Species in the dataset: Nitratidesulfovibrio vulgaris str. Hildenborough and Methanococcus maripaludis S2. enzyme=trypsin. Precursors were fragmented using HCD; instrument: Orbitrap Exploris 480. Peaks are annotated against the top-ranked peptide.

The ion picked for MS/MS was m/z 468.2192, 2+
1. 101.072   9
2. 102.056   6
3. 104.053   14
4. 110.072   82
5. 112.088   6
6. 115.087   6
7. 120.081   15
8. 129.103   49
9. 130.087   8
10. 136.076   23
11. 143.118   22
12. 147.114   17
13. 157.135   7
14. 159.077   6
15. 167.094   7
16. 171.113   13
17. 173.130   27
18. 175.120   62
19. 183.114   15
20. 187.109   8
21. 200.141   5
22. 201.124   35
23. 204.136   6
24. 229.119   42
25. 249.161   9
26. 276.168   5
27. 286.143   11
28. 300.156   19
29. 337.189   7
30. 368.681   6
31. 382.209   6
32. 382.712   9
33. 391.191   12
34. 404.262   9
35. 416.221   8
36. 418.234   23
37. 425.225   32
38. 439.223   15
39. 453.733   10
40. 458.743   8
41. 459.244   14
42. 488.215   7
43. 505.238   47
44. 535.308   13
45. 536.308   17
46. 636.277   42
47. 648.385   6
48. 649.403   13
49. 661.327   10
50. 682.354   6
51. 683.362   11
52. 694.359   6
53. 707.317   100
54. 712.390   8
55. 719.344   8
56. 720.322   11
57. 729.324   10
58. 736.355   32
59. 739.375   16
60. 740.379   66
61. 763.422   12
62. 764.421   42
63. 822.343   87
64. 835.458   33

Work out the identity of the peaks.
175.120 y1 +R | 391.191 y3 +TD | 505.238 y4 +N | 636.277 y5 +M | 707.317 y6 +A | 822.343 y7 +D | 229.119 b2 +LD | 300.156 b3 +A | 488.215 y4-NH3 | 201.124 a2 | 104.053 M immonium | 112.088 R-NH3 immonium

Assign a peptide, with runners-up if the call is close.
LDAMNTDR (prob. 99%)